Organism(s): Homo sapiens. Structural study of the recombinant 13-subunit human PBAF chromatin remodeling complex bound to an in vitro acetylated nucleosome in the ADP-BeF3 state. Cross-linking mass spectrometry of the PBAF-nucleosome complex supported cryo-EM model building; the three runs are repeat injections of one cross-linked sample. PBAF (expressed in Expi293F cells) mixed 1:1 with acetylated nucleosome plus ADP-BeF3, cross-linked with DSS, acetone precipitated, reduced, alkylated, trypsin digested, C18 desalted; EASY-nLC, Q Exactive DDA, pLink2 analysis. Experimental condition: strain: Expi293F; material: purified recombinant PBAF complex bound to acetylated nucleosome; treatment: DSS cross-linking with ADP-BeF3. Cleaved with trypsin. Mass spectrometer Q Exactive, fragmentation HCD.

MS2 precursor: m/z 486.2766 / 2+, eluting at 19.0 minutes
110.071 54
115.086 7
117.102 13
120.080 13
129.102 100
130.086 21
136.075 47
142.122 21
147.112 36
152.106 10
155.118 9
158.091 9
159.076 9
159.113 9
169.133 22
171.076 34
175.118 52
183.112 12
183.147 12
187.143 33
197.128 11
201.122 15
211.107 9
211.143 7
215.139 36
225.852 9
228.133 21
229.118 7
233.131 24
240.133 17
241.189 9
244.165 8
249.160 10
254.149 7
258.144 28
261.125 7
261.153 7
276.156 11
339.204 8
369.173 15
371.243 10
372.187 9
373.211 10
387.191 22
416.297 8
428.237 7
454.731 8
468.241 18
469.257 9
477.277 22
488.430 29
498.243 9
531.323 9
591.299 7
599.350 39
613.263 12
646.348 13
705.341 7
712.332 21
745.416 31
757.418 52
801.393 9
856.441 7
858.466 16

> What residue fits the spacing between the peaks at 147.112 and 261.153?
Gap 114.041: asparagine (N), residue mass 114.043.

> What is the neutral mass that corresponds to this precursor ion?
From (m/z − 1.00728) × 2 we get 970.539 Da.

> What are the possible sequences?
{"LTGTPLQNK": "99%"}

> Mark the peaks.
129.102 (y1-H2O), 130.086 (y1-NH3), 147.112 (y1), 187.143 (a2), 197.128 (b2-H2O), 215.139 (b2), 244.165 (a3), 254.149 (b3-H2O), 261.153 (y2), 339.204 (int(PLQ)), 372.187 (y3-NH3), 373.211 (b4), 477.277 (parent-H2O++), 599.350 (y5), 757.418 (y7), 858.466 (y8)

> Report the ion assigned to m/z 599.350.
What appears at m/z 599.350 is y5, namely the last 5 residues (PLQNK), charge 1+.

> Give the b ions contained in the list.
b2 and b4.

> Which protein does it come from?
SWI/SNF-related matrix-associated actin-dependent regulator of chromatin subfamily A member 2 (SMARCA2, P51531), residues 879 to 887 (shared; other genes: 1).